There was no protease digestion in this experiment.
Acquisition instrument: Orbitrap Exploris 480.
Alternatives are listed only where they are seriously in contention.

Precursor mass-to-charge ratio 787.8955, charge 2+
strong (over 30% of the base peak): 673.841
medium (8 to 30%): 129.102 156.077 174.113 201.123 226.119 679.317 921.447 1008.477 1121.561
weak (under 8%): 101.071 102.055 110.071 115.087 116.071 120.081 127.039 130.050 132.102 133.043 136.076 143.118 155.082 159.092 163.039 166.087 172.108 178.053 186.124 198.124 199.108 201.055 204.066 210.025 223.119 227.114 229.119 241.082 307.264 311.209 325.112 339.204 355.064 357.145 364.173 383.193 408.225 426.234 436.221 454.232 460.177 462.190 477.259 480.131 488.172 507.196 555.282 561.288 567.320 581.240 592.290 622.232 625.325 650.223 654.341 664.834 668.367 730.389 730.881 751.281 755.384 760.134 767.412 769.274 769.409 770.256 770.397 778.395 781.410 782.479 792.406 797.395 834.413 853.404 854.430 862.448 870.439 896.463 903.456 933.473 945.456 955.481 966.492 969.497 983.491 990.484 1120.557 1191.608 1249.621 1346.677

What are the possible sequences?
1. DLPGALSELSDLHAH (99%)

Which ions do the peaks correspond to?
mz,ion
102.06,imm. E
110.07,imm. H
155.08,int. PG
156.08,y1
201.12,a2
226.12,int. PGA
227.11,y2
229.12,b2
339.20,int. LPGA
364.17,y3
383.19,b4
426.23,a5
436.22,b5-H2O
454.23,b5
477.26,y4
555.28,int. PGALSE
561.29,y10++
567.32,b6
592.29,y5
654.34,b7
664.83,y13-H2O++
673.84,y13++
679.32,y6
730.39,y14++
792.41,y7
896.46,b9
921.45,y8
1008.48,y9
1121.56,y10
1249.62,y12
1346.68,y13

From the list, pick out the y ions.
y1, y2, y3, y4, y5, y6, y7, y8, y9, y10, y12, y13 and y14.